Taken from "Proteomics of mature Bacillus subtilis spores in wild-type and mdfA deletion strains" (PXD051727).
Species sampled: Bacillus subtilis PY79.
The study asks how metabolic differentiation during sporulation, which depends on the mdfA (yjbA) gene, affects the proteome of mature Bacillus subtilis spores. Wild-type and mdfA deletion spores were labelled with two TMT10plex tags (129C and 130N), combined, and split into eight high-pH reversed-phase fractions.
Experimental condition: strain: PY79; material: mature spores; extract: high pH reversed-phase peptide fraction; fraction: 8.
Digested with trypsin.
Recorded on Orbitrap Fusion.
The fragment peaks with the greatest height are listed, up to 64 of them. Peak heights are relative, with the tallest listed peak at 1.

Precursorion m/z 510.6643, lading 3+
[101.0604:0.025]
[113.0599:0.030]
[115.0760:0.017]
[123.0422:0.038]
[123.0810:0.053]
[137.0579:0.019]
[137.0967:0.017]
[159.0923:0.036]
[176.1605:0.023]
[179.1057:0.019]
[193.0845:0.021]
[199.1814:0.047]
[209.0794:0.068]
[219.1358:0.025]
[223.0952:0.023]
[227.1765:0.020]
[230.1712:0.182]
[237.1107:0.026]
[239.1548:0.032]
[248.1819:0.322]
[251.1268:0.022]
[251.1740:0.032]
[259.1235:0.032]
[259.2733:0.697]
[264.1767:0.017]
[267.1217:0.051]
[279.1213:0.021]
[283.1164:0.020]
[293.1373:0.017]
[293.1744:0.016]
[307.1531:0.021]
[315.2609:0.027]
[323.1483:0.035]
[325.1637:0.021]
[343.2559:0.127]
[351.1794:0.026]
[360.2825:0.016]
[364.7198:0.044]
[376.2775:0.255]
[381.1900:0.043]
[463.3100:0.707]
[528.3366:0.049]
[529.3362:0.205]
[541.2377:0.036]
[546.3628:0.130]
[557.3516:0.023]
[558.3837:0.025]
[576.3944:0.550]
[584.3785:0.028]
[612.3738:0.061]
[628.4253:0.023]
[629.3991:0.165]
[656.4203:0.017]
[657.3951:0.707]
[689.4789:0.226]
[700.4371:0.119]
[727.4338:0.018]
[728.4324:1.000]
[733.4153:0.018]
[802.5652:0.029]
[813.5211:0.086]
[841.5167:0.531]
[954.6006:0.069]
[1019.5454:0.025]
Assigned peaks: 159.0923 imm. W, 199.1814 internal LI-CO, 227.1765 internal LI, 230.1712 tag ion, 315.2609 a1, 343.2559 b1, 376.2775 y1, 463.3100 y2, 529.3362 b2, 558.3837 y3-H2O, 576.3944 y3, 629.3991 a3, 657.3951 b3, 689.4789 y4, 700.4371 a4, 728.4324 b4, 802.5652 y5, 813.5211 a5, 841.5167 b5, 954.6006 b6
Possible sequences:
1. [TMT6plex]-LWQALILSK[TMT6plex] | almost certain
Mass error: -2.4 ppm; Share of listed intensity explained: 69%; Bonds covered: 8 of 8; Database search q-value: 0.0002; Protein's organism: Bacillus subtilis; Measured neutral mass: 1528.971 Da